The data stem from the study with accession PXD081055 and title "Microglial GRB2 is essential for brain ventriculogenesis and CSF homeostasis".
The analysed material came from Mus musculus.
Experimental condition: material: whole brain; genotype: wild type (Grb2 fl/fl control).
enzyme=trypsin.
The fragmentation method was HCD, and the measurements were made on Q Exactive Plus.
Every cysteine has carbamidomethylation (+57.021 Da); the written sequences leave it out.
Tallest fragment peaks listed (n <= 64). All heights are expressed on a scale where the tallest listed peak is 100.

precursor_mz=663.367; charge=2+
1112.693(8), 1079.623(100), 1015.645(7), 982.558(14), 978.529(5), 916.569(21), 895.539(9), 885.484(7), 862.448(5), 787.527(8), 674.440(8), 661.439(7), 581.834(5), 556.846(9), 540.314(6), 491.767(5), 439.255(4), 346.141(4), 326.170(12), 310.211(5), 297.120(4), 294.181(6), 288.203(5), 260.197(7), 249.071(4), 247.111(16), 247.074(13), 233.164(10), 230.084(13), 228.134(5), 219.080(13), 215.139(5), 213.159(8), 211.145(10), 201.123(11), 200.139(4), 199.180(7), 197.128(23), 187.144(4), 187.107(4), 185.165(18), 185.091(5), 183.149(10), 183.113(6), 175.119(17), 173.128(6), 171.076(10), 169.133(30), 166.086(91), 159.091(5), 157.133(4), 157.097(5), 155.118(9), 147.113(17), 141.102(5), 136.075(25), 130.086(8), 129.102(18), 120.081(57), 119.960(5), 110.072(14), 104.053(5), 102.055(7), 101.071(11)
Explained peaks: 175.119 y(1), 288.203 y(2), 661.439 y(5), 895.539 y(7), 1079.623 y(9), 540.314 y(9)^2, 247.111 b(2), 183.113 b(2)-CH4SO, 104.053 Imm-M, 120.081 Imm-F
Possible identities: {"VM(ox)PSSFFLLLR": 0.99}
Monoisotopic mass: 1324.7213 Da | Explained intensity: 28% | Bond coverage: 5 of 10 | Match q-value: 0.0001 | Precursor neutral mass: 1324.719 Da